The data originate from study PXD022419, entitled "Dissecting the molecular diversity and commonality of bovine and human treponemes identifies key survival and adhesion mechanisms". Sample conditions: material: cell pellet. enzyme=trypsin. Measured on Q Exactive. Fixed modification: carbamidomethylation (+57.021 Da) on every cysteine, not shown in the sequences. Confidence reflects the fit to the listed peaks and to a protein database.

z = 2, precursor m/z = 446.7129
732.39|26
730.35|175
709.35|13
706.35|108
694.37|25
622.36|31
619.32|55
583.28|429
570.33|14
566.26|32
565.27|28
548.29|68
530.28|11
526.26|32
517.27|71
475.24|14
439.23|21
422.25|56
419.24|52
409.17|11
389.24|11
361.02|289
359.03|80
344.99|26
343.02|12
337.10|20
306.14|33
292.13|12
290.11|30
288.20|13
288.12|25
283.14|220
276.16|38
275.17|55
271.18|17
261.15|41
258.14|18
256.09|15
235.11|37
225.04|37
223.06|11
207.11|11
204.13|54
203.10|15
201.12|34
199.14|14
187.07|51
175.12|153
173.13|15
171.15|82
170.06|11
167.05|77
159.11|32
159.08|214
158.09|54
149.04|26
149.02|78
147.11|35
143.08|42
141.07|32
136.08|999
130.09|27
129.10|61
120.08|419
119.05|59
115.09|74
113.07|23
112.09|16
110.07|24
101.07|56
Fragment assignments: 175.12 is y1 +R, 288.20 is y2 +L, 419.24 is y3 +M, 548.29 is y4 +E, 619.32 is y5 +A, 706.35 is y6 +S, 187.07 is b2 +DA, 158.09 is y1-NH3, 271.18 is y2-NH3, 530.28 is y4-H2O, 256.09 is b3-H2O, 159.08 is a2, 112.09 is R-NH3 immonium
Top candidate: DASAEMLR
Probability: 99%
Modified residues: none
Formula: C35H61N11O14S
Theoretical neutral mass: 891.4120 Da
Bond coverage: 6 of 7
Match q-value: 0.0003
Protein match: Methyl-accepting chemotaxis protein (HMPREF9195_00042, A0AA87THI4)
Residues: 640-647
Probably co-isolated: YFGSYTR/2 at m/z 447.21, with 439.23 is y3, 526.26 is y4, 583.28 is y5, 730.35 is y6